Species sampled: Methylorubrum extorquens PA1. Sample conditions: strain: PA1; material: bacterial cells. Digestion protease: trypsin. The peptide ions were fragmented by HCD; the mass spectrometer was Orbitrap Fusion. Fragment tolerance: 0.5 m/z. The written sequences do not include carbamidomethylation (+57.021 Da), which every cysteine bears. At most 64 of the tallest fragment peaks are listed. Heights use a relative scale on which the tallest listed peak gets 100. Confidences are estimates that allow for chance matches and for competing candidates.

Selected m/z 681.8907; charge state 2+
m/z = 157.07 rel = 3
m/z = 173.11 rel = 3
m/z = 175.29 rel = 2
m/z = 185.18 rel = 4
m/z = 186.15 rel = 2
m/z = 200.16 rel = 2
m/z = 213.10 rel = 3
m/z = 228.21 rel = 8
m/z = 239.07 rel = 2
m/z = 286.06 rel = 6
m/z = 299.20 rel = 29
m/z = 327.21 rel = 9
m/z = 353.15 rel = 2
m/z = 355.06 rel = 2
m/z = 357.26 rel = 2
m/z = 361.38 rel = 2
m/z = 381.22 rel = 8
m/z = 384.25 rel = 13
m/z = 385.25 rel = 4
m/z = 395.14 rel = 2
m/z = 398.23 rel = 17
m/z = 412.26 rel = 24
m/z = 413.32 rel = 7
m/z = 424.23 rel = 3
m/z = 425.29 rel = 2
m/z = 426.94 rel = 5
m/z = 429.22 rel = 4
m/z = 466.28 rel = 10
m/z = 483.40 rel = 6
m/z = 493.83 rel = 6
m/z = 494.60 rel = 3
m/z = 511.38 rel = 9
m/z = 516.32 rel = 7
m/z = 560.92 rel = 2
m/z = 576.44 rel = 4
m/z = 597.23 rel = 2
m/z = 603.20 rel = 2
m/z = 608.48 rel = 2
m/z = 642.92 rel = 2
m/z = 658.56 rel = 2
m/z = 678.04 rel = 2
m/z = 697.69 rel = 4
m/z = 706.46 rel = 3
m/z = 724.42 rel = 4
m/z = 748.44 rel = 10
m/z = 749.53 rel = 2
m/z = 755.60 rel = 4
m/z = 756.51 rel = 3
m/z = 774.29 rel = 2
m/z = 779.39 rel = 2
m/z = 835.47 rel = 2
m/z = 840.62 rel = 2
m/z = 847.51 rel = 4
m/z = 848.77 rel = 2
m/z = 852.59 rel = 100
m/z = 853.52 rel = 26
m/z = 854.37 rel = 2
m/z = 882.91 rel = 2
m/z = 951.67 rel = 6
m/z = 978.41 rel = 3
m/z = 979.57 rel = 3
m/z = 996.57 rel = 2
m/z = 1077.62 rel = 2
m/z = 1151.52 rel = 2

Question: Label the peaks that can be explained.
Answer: 852.59 (y8) | 299.20 (b3) | 853.52 (y8 isotope) | 412.26 (b4) | 384.25 (a4) | 511.38 (b5) | 413.32 (b4 isotope) | 483.40 (a5) | 951.67 (y9) | 426.94 (y8^2+) | 755.60 (y7) | 185.18 (b2) | 429.22 (y4) | 157.07 (a2) | 756.51 (y7 isotope) | 200.16 (y2-H2O) | 608.48 (b6)

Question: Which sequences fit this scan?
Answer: {"ALNLVPPTQPNAK": 0.99}